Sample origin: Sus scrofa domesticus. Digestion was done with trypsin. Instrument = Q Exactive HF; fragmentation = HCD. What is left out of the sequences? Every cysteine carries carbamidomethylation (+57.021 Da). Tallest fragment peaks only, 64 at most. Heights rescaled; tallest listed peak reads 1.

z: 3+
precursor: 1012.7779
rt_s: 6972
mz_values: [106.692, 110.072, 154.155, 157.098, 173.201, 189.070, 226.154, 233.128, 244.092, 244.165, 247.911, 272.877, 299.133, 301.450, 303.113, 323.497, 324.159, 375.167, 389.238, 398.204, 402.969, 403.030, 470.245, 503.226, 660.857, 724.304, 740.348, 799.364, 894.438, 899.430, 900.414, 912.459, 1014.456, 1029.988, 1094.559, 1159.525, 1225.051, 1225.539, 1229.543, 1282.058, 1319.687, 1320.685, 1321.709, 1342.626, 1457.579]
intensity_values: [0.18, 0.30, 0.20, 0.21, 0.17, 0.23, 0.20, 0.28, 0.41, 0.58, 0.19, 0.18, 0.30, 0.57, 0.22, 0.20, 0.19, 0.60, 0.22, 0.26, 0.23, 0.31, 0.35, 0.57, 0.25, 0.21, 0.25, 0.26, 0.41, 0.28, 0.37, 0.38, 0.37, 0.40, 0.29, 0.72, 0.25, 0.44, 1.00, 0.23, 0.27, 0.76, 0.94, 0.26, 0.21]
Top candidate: VGEGMNMGSDFDVFAHITNNTAEEHTGR (90%)
Modifications: none
Molecular formula: C126H190N38O46S2
Theoretical neutral mass: 3035.3138 Da
Precursor error: -0.6 ppm
Bond coverage: 12 of 27
Protein: Protein-glutamine gamma-glutamyltransferase 2 (TGM2, A0A0B8RZZ6)
Position in protein: 479-506
Protein's organism: Sus scrofa
Ions assigned: 470.245 y4; 799.364 y7; 900.414 y8; 1014.456 y9; 1229.543 y11; 1342.626 y12; 740.348 y13(2+); 1029.988 y18(2+); 1159.525 y21(2+); 1225.051 y22(2+); 1282.058 y23(2+); 157.098 b2; 244.092 internal-GEG; 303.113 internal-GMN; 110.072 imm H